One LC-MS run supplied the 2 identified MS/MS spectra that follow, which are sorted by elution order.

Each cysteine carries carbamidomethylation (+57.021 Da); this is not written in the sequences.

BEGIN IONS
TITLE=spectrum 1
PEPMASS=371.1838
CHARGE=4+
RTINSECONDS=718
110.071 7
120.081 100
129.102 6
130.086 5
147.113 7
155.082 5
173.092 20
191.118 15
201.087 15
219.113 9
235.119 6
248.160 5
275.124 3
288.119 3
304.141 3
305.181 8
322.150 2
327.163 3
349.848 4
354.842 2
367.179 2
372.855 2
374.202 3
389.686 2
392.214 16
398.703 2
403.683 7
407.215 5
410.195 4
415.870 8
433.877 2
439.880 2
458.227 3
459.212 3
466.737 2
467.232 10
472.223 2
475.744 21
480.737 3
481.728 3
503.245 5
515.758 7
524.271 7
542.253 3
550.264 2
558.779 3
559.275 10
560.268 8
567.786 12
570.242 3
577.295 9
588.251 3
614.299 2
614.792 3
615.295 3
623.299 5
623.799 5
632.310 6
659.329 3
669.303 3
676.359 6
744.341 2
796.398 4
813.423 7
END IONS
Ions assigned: 120.081 is imm(F), 475.744 is y9++, 173.092 is int AE-CO, 392.214 is y4, 201.087 is int AE, 191.118 is a2, 567.786 is y11++, 467.232 is y9-NH3++, 577.295 is y6, 219.113 is b2, 560.268 is y6-NH3, 305.181 is y3, 524.271 is y10++, 110.071 is imm(H), 515.758 is y10-NH3++, 403.683 is b7++, 147.113 is y1, 813.423 is y8, 129.102 is y1-H2O, 632.310 is y12++, 235.119 is int PH, 676.359 is y7, 407.215 is y8++, 623.799 is y12-NH3++, 130.086 is y1-NH3, 248.160 is y2, 623.299 is y12-H2O++, 503.245 is y5-NH3, 349.848 is y10+++, 796.398 is y8-NH3, 374.202 is y4-H2O, 481.728 is b9++, 669.303 is b6, 304.141 is int SPH-H2O, 275.124 is int HH, 459.212 is int SPHH, 288.119 is int AES, 558.779 is y11-H2O++, 322.150 is int SPH, 466.737 is y9-H2O++, 398.703 is y8-NH3++
Top candidate: FAESPHHVGQSGTK (confidence 99%)
Precursor mass error: +0.1 ppm; Precursor neutral mass: 1480.706 Da; Stretches of unproven order: F1-A2

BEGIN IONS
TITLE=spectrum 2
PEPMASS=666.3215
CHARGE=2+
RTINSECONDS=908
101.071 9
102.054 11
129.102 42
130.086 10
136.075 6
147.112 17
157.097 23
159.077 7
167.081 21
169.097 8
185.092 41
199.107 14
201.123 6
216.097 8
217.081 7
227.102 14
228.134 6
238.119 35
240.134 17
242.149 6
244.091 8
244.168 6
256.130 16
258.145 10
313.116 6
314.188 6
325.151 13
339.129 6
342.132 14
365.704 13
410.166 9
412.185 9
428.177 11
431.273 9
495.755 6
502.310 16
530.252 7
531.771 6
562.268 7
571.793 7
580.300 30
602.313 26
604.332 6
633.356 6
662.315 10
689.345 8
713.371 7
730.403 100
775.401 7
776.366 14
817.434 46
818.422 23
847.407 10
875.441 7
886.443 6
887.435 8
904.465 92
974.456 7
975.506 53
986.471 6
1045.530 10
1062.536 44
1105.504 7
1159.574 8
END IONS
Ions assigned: 730.403 is y7, 904.465 is y9, 975.506 is y10, 817.434 is y8, 1062.536 is y11, 129.102 is y1-H2O, 185.092 is int PS, 238.119 is int PSA-H2O, 580.300 is y12++, 157.097 is int PS-CO, 167.081 is int PS-H2O, 147.112 is y1, 256.130 is int PSA, 502.310 is y5, 365.704 is y7++, 428.177 is b5, 130.086 is y1-NH3, 410.166 is b5-H2O, 431.273 is y4, 887.435 is y9-NH3, 713.371 is y7-NH3, 159.077 is int SA, 339.129 is b4-H2O, 531.771 is y11++, 633.356 is y6
Top candidate: GDPSASSPMAGARK (confidence 99%)
Precursor mass error: -1.1 ppm; Precursor neutral mass: 1330.628 Da; Stretches of unproven order: G1-D2, G11-R13

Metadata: Sample conditions: run type: standard. MS2 fragmentation method: HCD. Source: synthetic peptides.